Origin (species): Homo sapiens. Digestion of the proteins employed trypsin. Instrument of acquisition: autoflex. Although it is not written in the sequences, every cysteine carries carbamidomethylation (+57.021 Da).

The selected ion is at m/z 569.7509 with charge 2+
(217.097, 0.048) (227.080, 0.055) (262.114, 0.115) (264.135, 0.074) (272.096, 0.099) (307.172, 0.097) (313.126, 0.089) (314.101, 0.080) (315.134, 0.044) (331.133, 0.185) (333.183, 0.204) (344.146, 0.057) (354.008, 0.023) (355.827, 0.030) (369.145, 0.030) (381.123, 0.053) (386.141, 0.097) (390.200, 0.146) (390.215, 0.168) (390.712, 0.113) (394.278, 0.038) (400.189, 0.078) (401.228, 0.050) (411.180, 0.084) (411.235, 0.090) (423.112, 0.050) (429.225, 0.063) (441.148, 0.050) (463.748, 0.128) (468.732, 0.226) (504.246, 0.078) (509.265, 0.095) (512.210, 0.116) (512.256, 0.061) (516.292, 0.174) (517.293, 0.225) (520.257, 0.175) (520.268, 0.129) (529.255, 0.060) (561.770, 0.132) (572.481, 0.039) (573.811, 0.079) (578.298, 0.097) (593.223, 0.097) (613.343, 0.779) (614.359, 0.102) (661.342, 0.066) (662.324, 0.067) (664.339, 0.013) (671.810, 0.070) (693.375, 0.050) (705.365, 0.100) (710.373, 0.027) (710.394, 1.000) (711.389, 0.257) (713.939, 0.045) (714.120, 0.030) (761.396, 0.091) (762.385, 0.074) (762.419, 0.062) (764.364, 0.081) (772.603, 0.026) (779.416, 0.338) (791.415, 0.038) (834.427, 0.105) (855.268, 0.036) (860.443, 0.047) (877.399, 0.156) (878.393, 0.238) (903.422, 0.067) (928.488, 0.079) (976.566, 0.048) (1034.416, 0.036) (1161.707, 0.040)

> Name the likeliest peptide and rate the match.
NFS(ph)PPPFPR (secure, 98%)

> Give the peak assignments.
- y4, 516.29
- y5, 613.34
- y5++, 307.17
- y6, 710.39
- y7, 877.40
- b2, 262.11
- y3-H2O, 401.23
- y6-NH3, 693.38
- y7-H3PO4, 779.42
- y7-H3PO4++, 390.22
- y8-H3PO4++, 463.75

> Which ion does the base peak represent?
m/z 710.394 is y6: the last 6 residues (PPPFPR), charge 1+.

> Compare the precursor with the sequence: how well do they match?
By calculation the m/z is 569.7577, which means an error of -11.9 ppm.

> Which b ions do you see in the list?
b2.

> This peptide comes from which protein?
Coiled-coil domain-containing protein 125 (CCDC125, Q86Z20), residues 56 to 64.